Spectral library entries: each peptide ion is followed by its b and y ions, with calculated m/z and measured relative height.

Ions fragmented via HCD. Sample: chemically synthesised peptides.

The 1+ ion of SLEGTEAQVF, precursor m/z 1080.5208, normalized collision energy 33
166.086;49 [y1]
201.123;100 [b2]
265.155;32 [y2]
330.166;64 [b3]
387.187;45 [b4]
488.235;53 [b5]
617.278;77 [b6]
688.315;96 [b7]
816.373;66 [b8]
915.442;40 [b9]

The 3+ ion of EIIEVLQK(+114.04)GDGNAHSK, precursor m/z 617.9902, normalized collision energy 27
147.113;5 [y1]
234.145;12 [y2]
243.134;64 [b2]
307.156;3 [y6^2]
356.218;5 [b3]
364.670;1 [y7^2]
371.204;11 [y3]
393.180;4 [y8^2]
442.241;4 [y4]
485.261;6 [b4]
514.249;27 [y9^2]
556.284;2 [y5]
578.279;27 [y10^2]
584.329;5 [b5]
613.305;18 [y6]
634.821;89 [y11^2]
684.355;79 [y12^2]
697.413;1 [b6]
728.332;10 [y7]
741.383;2 [b13^2]
748.876;97 [y13^2]
785.354;43 [y8]
805.418;100 [y14^2]
825.472;4 [b7]
1027.492;20 [y9]
1155.550;5 [y10]
1268.634;3 [y11]

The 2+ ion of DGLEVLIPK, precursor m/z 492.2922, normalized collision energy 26
147.113;5 [y1]
173.056;7 [b2]
244.166;100 [y2]
286.140;10 [b3]
357.250;18 [y3]
406.268;13 [y7^2]
415.182;12 [b4]
470.334;16 [y4]
514.251;14 [b5]
569.402;34 [y5]
627.335;23 [b6]
698.445;50 [y6]
740.419;10 [b7]
811.529;7 [y7]
868.550;5 [y8]

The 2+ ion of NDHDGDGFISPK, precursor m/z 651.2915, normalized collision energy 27
147.113;4 [y1]
230.077;4 [b2]
244.166;47 [y2]
331.198;28 [y3]
367.136;13 [b3]
444.282;3 [y4]
482.163;13 [b4]
529.712;1 [b10^2]
536.757;100 [y10^2]
539.184;2 [b5]
591.350;1 [y5]
594.270;18 [y11^2]
648.372;12 [y6]
654.211;10 [b6]
711.233;2 [b7]
763.398;2 [y7]
820.420;19 [y8]
858.301;11 [b8]
935.447;28 [y9]
971.385;12 [b9]
1058.417;14 [b10]
1072.506;7 [y10]

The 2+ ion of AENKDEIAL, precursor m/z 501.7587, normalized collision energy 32
132.102;90 [y1]
201.087;31 [b2]
203.139;69 [y2]
315.130;6 [b3]
344.151;7 [b6^2]
400.693;2 [b7^2]
443.225;10 [b4]
558.252;24 [b5]
687.294;100 [b6]
800.378;55 [b7]
802.430;12 [y7]
871.416;18 [b8]

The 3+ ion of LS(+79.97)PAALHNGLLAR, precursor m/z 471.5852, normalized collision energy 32
175.119;23 [y1]
246.156;8 [y2]
281.090;22 [b2]
359.240;17 [y3]
390.727;52 [y7^2]
447.269;21 [y8^2]
472.324;11 [y4]
482.788;41 [y9^2]
518.307;61 [y10^2]
529.346;44 [y5]
566.833;53 [y11^2]
643.389;92 [y6]
780.448;100 [y7]
893.532;28 [y8]
964.569;26 [y9]
1035.606;19 [y10]

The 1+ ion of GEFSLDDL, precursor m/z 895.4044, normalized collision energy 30
132.102;10 [y1]
187.071;100 [b2]
247.129;41 [y2]
334.140;86 [b3]
362.156;30 [y3]
421.172;90 [b4]
475.240;25 [y4]
534.256;18 [b5]
562.272;16 [y5]
649.283;9 [b6]
709.340;9 [y6]
764.310;9 [b7]

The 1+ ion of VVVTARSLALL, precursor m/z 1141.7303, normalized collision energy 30
199.144;15 [b2]
298.213;19 [b3]
399.260;23 [b4]
470.297;20 [b5]
626.398;100 [b6]
672.440;11 [y6]
713.430;26 [b7]
743.477;18 [y7]
826.515;20 [b8]
844.525;14 [y8]
897.552;35 [b9]
943.594;6 [y9]
1010.636;90 [b10]

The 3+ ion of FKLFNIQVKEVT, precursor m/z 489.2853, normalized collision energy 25
120.066;100 [y1]
219.134;5 [y2]
276.171;23 [b2]
288.174;3 [y5^2]
325.687;15 [b5^2]
348.177;3 [y3]
352.203;8 [y6^2]
382.229;20 [b6^2]
389.255;10 [b3]
408.745;12 [y7^2]
446.258;11 [b7^2]
476.271;33 [y4]
495.792;1 [b8^2]
536.323;11 [b4]
559.840;4 [b9^2]
575.340;76 [y5]
595.843;1 [y10^2]
624.361;64 [b10^2]
650.366;49 [b5]
659.890;24 [y11^2]
673.895;45 [b11^2]
703.398;40 [y6]
763.450;21 [b6]
816.483;3 [y7]
891.509;6 [b7]
990.577;7 [b8]
1118.672;1 [b9]

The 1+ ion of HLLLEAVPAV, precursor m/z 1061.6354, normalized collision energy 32
251.150;46 [b2]
286.176;8 [y3]
364.234;31 [b3]
385.245;2 [y4]
477.318;25 [b4]
606.361;34 [b5]
677.398;100 [b6]
776.466;77 [b7]
944.556;2 [b9]

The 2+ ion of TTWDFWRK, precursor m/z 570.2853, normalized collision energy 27
147.113;4 [y1]
203.103;37 [b2]
303.214;5 [y2]
469.238;100 [y6^2]
489.293;12 [y3]
497.233;2 [b7^2]
504.209;7 [b4]
519.761;34 [y7^2]
636.362;26 [y4]
751.389;34 [y5]
937.468;48 [y6]
993.458;3 [b7]
1038.516;2 [y7]